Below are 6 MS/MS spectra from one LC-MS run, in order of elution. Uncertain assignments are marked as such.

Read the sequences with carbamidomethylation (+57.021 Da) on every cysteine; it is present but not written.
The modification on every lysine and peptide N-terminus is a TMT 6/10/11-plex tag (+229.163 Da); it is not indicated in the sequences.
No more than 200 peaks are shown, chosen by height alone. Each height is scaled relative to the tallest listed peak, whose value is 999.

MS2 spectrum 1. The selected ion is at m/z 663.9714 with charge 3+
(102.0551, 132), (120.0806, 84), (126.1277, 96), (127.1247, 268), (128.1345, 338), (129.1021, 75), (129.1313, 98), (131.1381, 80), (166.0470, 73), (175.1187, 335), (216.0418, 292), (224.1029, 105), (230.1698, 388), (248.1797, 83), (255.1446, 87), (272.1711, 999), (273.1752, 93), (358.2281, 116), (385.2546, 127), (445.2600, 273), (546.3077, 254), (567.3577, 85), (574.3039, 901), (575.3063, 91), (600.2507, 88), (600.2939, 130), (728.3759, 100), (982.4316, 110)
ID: QSEPGSEGDY[+79.9663]M[+15.9949]VLPR
How sure: favoured
Lower-ranked matches: QSEPGS[+79.9663]EGDYM[+15.9949]VLPR [outside chance]
The peaks do not settle the modification site.
Annotation, assuming the first: imm E at 102.0551, reporter at 126.1277, reporter at 127.1247, reporter at 128.1345, reporter at 129.1313, reporter at 131.1381, y1 at 175.1187, imm Y(ph) at 216.0418, cleaved tag at 230.1698, y2-17 at 255.1446, y2 at 272.1711, y2 isotope at 273.1752, b1 at 358.2281, y3 at 385.2546, b2 at 445.2600, a3 at 546.3077, y5-64 at 567.3577, b3 at 574.3039, b3 isotope at 575.3063, b5 at 728.3759, y8-64 at 982.4316

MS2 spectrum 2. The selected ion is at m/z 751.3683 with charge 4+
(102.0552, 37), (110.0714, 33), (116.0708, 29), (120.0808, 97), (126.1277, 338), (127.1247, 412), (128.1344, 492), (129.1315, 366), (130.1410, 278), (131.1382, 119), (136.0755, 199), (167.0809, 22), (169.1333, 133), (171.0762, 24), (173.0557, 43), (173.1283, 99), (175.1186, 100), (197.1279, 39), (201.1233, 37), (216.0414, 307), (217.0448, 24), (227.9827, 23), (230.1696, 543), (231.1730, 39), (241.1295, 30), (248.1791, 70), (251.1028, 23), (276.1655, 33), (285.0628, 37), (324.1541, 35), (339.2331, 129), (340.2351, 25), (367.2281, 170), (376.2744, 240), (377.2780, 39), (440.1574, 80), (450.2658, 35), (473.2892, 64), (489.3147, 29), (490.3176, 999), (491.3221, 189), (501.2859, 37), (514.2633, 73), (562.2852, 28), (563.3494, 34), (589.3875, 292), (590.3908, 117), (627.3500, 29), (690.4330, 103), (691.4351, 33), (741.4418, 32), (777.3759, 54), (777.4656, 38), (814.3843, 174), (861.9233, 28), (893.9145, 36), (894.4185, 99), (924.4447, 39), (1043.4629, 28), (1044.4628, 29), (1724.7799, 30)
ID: HM[+15.9949]LGEDDYTRPPEPVY[+79.9663]STVNK
How sure: probable
Lower-ranked matches: HM[+15.9949]LGEDDY[+79.9663]TRPPEPVYSTVNK [outside chance]
The peaks do not settle the modification site.
Annotation, assuming the first: imm E at 102.0552, imm H at 110.0714, reporter at 126.1277, reporter at 127.1247, reporter at 128.1344, reporter at 129.1315, reporter at 130.1410, reporter at 131.1382, imm Y at 136.0755, int. PV-28 at 169.1333, int. TV-28 at 173.1283, int. PV at 197.1279, int. TV at 201.1233, imm Y(ph) at 216.0414, imm Y(ph) isotope at 217.0448, cleaved tag at 230.1696, cleaved tag isotope at 231.1730, int. PPE at 324.1541, a1 at 339.2331, a1 isotope at 340.2351, b1 at 367.2281, y1 at 376.2744, y1 isotope at 377.2780, int. PVY[+79.9663] at 440.1574, b2-64 at 450.2658, y2-17 at 473.2892, y2 at 490.3176, y2 isotope at 491.3221, b2 at 514.2633, b3-64 at 563.3494, y3 at 589.3875, y3 isotope at 590.3908, b3 at 627.3500, y4 at 690.4330, y4 isotope at 691.4351, y5 at 777.4656, b13(2+) at 893.9145, b7 at 1043.4629, b7 isotope at 1044.4628

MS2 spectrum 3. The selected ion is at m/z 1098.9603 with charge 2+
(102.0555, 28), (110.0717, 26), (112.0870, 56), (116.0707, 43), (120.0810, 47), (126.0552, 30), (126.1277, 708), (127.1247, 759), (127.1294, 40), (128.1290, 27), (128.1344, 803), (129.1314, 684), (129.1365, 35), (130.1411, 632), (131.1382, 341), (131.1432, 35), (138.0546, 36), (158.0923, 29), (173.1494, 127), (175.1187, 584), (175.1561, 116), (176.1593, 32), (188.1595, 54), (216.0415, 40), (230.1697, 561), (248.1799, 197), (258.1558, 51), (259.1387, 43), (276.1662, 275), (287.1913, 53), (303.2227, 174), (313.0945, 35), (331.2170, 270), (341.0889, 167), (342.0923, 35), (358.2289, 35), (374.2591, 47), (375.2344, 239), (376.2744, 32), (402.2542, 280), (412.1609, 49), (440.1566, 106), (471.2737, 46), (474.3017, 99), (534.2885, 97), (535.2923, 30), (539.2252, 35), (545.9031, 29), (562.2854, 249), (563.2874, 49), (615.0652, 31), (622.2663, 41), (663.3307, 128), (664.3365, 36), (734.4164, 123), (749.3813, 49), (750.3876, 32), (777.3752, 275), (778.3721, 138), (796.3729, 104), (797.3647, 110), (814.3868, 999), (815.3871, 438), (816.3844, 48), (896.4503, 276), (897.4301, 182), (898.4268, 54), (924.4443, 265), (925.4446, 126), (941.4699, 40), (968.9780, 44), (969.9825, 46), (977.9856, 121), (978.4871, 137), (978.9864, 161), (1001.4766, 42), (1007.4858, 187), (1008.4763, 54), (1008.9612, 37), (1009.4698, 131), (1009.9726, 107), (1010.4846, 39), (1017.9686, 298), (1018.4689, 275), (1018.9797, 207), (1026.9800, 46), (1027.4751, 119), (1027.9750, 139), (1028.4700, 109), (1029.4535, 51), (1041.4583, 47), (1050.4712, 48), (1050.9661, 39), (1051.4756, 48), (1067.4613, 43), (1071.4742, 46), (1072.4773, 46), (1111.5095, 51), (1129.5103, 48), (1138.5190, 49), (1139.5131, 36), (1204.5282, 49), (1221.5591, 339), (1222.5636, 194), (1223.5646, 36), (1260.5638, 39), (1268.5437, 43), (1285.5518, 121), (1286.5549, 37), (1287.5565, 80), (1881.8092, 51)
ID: TACTNFM[+15.9949]MT[+79.9663]PY[+79.9663]VVTR
How sure: secure
Annotation: imm R-17 at 112.0870, imm F at 120.0810, reporter at 126.1277, reporter at 127.1247, reporter at 127.1294, reporter at 128.1290, reporter at 128.1344, reporter at 129.1314, reporter at 129.1365, reporter at 130.1411, reporter at 131.1382, reporter at 131.1432, y1-17 at 158.0923, y1 at 175.1187, imm Y(ph) at 216.0415, cleaved tag at 230.1697, y2-18 at 258.1558, y2-17 at 259.1387, y2 at 276.1662, a1 at 303.2227, int. PY[+79.9663]-28 at 313.0945, b1 at 331.2170, int. PY[+79.9663] at 341.0889, int. PY[+79.9663] isotope at 342.0923, a2 at 374.2591, y3 at 375.2344, b2 at 402.2542, int. PY[+79.9663]V at 440.1566, y4 at 474.3017, a3 at 534.2885, a3 isotope at 535.2923, int. PY[+79.9663]VV at 539.2252, b3 at 562.2854, b3 isotope at 563.2874, b4 at 663.3307, b4 isotope at 664.3365, a5 at 749.3813, a5 isotope at 750.3876, b5 at 777.3752, b5 isotope at 778.3721, y6-18 at 796.3729, y6-17 at 797.3647, y6 at 814.3868, y6 isotope at 815.3871, y6 2nd isotope at 816.3844, a6 at 896.4503, y7-98 at 897.4301, y7-98 isotope at 898.4268, b6 at 924.4443, b6 isotope at 925.4446, b7-64 at 1007.4858, b7 at 1071.4742, b7 isotope at 1072.4773, b8-64 at 1138.5190, b8-64 isotope at 1139.5131, b9-98 at 1285.5518, b9-98 isotope at 1286.5549

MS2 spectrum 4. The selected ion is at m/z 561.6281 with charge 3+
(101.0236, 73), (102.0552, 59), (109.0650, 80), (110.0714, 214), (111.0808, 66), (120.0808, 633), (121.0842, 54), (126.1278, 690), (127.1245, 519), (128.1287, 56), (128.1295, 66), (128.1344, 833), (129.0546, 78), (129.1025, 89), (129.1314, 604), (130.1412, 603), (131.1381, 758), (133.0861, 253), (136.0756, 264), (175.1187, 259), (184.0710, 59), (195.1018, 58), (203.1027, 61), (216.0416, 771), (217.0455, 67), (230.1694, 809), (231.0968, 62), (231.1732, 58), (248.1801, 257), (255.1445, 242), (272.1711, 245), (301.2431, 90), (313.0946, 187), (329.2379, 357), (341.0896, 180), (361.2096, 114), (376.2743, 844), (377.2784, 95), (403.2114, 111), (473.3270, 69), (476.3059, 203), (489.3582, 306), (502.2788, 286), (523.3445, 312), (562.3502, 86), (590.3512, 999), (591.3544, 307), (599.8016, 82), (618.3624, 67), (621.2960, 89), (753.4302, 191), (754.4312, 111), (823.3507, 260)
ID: VFNPY[+79.9663]TEFK
How sure: probable
Annotation: imm E at 102.0552, imm F at 120.0808, imm F isotope at 121.0842, reporter at 126.1278, reporter at 127.1245, reporter at 128.1287, reporter at 128.1295, reporter at 128.1344, reporter at 129.1314, reporter at 130.1412, reporter at 131.1381, imm Y at 136.0756, int. TE-28 at 203.1027, imm Y(ph) at 216.0416, imm Y(ph) isotope at 217.0455, cleaved tag at 230.1694, int. TE at 231.0968, cleaved tag isotope at 231.1732, a1 at 301.2431, int. PY[+79.9663]-28 at 313.0946, b1 at 329.2379, int. PY[+79.9663] at 341.0896, y1 at 376.2743, y1 isotope at 377.2784, b2 at 476.3059, y2 at 523.3445, b3 at 590.3512, b3 isotope at 591.3544, y4 at 753.4302, y4 isotope at 754.4312

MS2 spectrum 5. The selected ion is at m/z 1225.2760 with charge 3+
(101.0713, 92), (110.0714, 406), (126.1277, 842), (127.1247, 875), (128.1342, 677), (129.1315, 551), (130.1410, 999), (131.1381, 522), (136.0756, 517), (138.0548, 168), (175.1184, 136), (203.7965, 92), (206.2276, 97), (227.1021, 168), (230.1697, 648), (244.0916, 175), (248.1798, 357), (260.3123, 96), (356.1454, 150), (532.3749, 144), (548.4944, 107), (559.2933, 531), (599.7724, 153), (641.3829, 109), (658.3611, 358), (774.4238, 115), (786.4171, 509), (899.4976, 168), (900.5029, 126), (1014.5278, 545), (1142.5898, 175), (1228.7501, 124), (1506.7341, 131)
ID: DVDVQIDQEAYLPEEIAGGVEIY[+79.9663]NGDRK
How sure: uncertain
Lower-ranked matches: DVDVQIDQEAY[+79.9663]LPEEIAGGVEIYNGDRK [uncertain]
The peaks do not settle the modification site.
Annotation, assuming the first: imm Q at 101.0713, reporter at 126.1277, reporter at 127.1247, reporter at 128.1342, reporter at 129.1315, reporter at 130.1410, reporter at 131.1381, imm Y at 136.0756, int. PE at 227.1021, cleaved tag at 230.1697, int. DQ at 244.0916, int. PEE at 356.1454, y2 at 532.3749, b3 at 559.2933, b4 at 658.3611, b5 at 786.4171, b6 at 899.4976, b6 isotope at 900.5029, b7 at 1014.5278, b8 at 1142.5898

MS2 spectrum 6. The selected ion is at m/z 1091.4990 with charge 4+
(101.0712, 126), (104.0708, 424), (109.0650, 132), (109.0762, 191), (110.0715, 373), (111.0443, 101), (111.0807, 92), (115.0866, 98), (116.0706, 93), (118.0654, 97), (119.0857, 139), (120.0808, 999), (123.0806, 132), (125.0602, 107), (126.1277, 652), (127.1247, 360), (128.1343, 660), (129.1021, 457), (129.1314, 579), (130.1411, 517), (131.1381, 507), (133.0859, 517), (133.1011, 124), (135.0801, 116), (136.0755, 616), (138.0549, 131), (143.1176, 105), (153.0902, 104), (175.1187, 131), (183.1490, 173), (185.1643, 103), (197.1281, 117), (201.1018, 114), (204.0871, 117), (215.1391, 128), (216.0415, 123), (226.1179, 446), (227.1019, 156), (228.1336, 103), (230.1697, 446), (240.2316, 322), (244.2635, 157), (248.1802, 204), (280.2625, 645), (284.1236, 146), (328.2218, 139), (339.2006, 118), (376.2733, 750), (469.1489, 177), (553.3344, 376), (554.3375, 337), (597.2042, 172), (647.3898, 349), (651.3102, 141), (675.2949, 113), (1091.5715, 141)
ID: unidentified

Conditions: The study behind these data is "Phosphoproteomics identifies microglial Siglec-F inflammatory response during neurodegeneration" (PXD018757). Organism: Mus musculus. Digestion: trypsin. Fragment ions were generated by HCD.